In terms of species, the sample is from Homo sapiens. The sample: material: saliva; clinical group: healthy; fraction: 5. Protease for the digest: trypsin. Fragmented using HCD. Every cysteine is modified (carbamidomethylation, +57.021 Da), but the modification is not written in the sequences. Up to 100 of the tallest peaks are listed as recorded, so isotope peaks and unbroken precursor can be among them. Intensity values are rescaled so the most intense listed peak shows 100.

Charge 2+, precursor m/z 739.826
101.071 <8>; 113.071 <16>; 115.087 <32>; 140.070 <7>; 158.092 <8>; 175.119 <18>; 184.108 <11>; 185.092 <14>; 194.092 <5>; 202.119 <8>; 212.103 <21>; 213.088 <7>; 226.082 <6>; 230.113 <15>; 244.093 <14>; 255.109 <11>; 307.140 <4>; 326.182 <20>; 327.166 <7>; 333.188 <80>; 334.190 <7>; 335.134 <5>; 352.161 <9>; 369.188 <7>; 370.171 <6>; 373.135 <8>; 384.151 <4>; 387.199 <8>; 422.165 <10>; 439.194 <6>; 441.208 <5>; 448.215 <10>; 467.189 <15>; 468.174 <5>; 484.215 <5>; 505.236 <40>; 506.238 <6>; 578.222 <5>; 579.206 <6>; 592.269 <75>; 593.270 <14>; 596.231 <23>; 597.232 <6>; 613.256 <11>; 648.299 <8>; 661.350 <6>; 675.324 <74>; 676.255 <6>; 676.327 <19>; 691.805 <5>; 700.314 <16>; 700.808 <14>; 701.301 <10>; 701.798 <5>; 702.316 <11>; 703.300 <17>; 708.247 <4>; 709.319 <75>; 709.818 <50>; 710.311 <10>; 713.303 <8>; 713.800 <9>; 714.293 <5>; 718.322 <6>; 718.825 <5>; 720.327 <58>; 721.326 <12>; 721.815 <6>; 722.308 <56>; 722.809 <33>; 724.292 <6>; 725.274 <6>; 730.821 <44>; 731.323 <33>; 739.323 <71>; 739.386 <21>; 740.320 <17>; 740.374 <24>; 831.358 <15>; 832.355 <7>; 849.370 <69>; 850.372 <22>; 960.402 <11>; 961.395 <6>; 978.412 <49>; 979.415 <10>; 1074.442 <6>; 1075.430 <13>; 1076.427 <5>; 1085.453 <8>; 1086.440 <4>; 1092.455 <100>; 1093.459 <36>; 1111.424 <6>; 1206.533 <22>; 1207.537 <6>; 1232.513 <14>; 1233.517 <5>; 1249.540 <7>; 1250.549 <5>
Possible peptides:
  QTR[Deamidated]NEEQSGDGTR (firm, 99%)
Molecular formula: C55H91N21O27 | Explained intensity: 52% | Bonds covered: 10 of 12 | Protein match: Filaggrin (FLG, P20930) | Protein positions: 570-582 | Residues whose order the peaks leave open: Q1-T2, G11-T12
Matched peaks:
y1: 175.119
y3: 333.188
y4: 448.215
y5: 505.236
y6: 592.269
y7: 720.327
y8: 849.370
y9: 978.412
y10: 1092.455
y11: 1249.540
b2: 230.113
b3: 387.199
y1-NH3: 158.092
y7-H2O: 702.316
y7-NH3: 703.300
y8-H2O: 831.358
y9-H2O: 960.402
y10-H2O: 1074.442
y10-NH3: 1075.430
y11-NH3: 1232.513
b2-H2O: 212.103
b2-NH3: 213.088
b3-H2O: 369.188
b3-NH3: 370.171
b4-NH3: 484.215
b5-NH3: 613.256
a1: 101.071
a2: 202.119
prec-H2O 2+: 730.821
internal NE-H2O: 226.082
internal NE: 244.093
internal NEE: 373.135
y3 iso1: 334.190
y5 iso1: 506.238
y6 iso1: 593.270
y7 iso1: 721.326
prec-H2O 2+ iso1: 731.323
y8-H2O iso1: 832.355
y8 iso1: 850.372
y9 iso1: 979.415
y10-NH3 iso1: 1076.427
y10 iso1: 1093.459
y11-NH3 iso1: 1233.517
y11 iso1: 1250.549